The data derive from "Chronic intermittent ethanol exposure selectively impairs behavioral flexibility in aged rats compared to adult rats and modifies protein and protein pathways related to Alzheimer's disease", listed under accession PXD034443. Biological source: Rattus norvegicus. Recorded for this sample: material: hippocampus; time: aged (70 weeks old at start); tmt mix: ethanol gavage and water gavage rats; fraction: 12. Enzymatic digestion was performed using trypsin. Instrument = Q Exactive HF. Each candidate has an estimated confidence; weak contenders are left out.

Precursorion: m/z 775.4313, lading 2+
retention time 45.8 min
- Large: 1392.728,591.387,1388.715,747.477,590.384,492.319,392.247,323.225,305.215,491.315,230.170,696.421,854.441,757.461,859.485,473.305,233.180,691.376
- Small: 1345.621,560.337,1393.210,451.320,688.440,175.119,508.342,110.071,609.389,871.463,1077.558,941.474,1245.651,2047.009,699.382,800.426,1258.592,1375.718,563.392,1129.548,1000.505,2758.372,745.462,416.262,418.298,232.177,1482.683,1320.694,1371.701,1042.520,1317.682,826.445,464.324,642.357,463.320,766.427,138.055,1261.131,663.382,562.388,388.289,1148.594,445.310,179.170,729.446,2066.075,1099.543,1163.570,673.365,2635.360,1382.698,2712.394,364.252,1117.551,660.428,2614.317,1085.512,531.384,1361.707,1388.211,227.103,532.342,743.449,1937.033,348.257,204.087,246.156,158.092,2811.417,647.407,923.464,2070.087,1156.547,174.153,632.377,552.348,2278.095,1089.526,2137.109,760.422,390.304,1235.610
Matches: {"[TMTpro]-PASMYSTGK[TMTpro]": "99%"}
PTMs: a TMTpro tag on the N-terminus and a TMTpro tag on K9
Molecular formula: C56[13C]14H114N12[15N]4O20S
Calculated mass: 1548.8467 Da
Backbone bonds with an ion: 8 of 8
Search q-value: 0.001
From protein: Tripartite motif-containing protein 2 (Trim2, D3ZQG6)
Residues: 454-462
Protein's organism: Rattus norvegicus
Neutral mass: 1548.848 Da
Order not shown by the fragments: none
Labelled peaks:
305.215	intact tag
445.310	a2
451.320	y1
473.305	b2
491.315	y2-NH3
508.342	y2
532.342	a3
560.337	b3
609.389	y3
663.382	a4
673.365	b4-H2O
691.376	b4
696.421	y4
766.427	prec-H2O^2
826.445	a5
854.441	b5
859.485	y5
923.464	b6-H2O
941.474	b6
1042.520	b7
1077.558	y7
1099.543	b8
1148.594	y8